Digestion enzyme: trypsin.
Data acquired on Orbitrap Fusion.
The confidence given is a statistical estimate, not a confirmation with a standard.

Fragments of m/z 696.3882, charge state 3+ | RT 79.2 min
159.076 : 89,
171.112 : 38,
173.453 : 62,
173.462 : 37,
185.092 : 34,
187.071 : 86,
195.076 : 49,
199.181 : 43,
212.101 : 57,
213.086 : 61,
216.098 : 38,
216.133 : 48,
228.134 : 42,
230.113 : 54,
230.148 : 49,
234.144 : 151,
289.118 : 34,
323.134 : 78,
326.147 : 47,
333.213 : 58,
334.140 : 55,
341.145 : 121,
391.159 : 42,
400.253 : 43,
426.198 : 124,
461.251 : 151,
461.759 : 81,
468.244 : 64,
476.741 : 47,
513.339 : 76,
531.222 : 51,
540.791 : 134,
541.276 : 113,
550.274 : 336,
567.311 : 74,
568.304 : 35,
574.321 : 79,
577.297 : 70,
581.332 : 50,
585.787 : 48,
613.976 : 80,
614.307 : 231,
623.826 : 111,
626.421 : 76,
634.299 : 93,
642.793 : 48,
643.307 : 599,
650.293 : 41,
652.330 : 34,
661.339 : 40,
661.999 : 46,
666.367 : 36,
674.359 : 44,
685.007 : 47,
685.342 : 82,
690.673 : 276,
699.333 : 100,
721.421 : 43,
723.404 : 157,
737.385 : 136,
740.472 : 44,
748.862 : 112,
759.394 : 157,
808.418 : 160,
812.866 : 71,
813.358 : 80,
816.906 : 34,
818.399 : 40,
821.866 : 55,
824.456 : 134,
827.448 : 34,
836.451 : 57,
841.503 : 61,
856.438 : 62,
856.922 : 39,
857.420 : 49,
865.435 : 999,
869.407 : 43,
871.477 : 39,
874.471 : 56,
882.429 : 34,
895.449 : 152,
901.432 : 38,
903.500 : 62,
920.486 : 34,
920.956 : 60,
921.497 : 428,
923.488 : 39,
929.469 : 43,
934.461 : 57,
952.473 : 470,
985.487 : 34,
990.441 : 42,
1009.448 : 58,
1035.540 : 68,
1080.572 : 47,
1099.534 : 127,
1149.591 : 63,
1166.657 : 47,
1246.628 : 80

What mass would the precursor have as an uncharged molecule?
It comes to 2086.143 Da, via (m/z − 1.00728) × 3.

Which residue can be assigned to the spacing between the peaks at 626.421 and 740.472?
Delta = 114.051; match: asparagine (N) (residue mass 114.043).

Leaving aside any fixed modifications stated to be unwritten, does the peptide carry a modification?
The answer is no.

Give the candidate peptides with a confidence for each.
1. TKAVIINTPNNPTGVVYSAK 0.95

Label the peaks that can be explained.
230.148 [b2+] | 400.253 [b4+] | 461.251 [y9++] | 468.244 [y4+] | 513.339 [b5+] | 567.311 [y5+] | 623.826 [y12++] | 626.421 [b6+] | 674.359 [y13++] | 723.404 [y7+] | 740.472 [b7+] | 824.456 [y8+] | 841.503 [b8+] | 903.500 [y9-H2O+] | 920.486 [y18-H2O++] | 921.497 [y9+] | 1035.540 [y10+] | 1149.591 [y11+] | 1166.657 [b11+] | 1246.628 [y12+]
Probable second peptide in the scan: ETQPDGSRHPFDQFIVSK (3+), giving 234.144 [y2+] | 333.213 [y3+] | 721.421 [y6+] | 836.451 [y7+] | 1080.572 [y9+]